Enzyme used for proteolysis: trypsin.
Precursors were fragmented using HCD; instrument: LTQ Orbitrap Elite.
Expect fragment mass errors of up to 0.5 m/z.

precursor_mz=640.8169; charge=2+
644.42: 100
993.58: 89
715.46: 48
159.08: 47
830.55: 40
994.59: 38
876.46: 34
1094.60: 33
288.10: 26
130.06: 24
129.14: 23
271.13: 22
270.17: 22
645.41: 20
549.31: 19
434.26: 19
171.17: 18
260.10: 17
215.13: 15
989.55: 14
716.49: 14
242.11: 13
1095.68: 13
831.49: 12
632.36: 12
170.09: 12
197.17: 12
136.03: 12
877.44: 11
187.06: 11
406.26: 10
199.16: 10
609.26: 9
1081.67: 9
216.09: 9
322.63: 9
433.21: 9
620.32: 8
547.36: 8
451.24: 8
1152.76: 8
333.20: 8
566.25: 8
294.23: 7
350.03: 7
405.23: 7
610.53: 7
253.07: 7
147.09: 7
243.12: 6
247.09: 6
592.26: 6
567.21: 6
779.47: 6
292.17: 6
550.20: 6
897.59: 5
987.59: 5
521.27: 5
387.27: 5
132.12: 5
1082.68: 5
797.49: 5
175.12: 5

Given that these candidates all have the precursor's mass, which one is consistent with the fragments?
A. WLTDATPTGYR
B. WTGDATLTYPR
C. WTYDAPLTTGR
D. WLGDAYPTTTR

C, that is, WTYDAPLTTGR.

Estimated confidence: 99%
Assigned peaks:
imm Y: 136.03
y1: 175.12
y2-NH3: 215.13
a2: 260.10
b2-H2O: 270.17
b2-NH3: 271.13
b2: 288.10
y3: 333.20
b3-H2O: 433.21
y4: 434.26
b3: 451.24
y5: 547.36
b4: 566.25
a5: 609.26
y6: 644.42
y6 isotope: 645.41
y7: 715.46
y7 isotope: 716.49
y8: 830.55
y8 isotope: 831.49
y9: 993.58
y9 isotope: 994.59
y10: 1094.60
y10 isotope: 1095.68